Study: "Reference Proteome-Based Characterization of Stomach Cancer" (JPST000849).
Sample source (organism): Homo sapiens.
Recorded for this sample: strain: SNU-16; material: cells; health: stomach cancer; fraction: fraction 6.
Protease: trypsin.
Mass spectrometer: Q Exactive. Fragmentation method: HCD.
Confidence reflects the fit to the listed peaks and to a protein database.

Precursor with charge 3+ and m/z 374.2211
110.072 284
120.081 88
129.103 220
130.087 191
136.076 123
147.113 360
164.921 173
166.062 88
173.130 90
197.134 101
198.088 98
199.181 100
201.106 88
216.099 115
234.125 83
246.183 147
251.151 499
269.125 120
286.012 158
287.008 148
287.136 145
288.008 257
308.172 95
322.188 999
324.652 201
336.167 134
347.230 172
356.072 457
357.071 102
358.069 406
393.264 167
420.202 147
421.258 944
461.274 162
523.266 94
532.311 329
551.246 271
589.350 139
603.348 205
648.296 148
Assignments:
m/z 147.113: y1 +K
m/z 246.183: y2 +V
m/z 347.230: y3 +T
m/z 461.274: y4 +N
m/z 532.311: y5 +A
m/z 603.348: y6 +A
m/z 251.151: b2 +LH
m/z 322.188: b3 +A
m/z 421.258: b4 +V
m/z 589.350: b6 +PA
m/z 129.103: y1-H2O
m/z 130.087: y1-NH3
m/z 393.264: a4
m/z 198.088: internal NT-H2O
m/z 216.099: internal NT
m/z 269.125: internal ANT-H2O
m/z 287.136: internal ANT
m/z 308.172: internal HAV
m/z 110.072: imm(H)
Peptide call: LHAVPAANTVK - very strong
PTMs: none
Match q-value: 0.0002
Organism: Homo sapiens